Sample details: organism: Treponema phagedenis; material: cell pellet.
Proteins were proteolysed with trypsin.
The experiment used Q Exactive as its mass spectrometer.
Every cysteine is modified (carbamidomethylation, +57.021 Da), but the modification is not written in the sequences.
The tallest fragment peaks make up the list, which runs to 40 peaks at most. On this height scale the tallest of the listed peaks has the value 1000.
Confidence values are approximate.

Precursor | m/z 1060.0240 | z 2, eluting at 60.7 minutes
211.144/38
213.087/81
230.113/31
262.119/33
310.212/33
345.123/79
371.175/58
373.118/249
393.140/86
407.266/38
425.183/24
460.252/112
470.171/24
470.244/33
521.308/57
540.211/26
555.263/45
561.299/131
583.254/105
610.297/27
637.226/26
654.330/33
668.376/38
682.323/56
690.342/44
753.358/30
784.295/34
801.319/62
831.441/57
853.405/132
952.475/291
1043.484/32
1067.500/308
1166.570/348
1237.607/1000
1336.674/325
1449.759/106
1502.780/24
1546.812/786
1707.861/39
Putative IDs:
1. LSPDCPLVAVDVYETPTSR	0.99
Formula: C92H147N23O32S
Calculated monoisotopic mass: 2118.0303 Da
Share of listed intensity explained: 84%
Cleavages seen: 11 of 18
Measured neutral mass: 2118.033 Da
Ion assignments:
- y4, 460.252
- y5, 561.299
- y6, 690.342
- y7, 853.405
- y8, 952.475
- y9, 1067.500
- y10, 1166.570
- y11, 1237.607
- y12, 1336.674
- y13, 1449.759
- y14, 1546.812
- y11-H2O^2+, 610.297
- int(PL), 211.144
- int(PD), 213.087
- int(PLV), 310.212
- int(CPL), 371.175
- int(PDC), 373.118
- int(PDCP), 470.171
- int(CPLV), 470.244
- int(PDCPL), 583.254
- int(PDCPLV), 682.323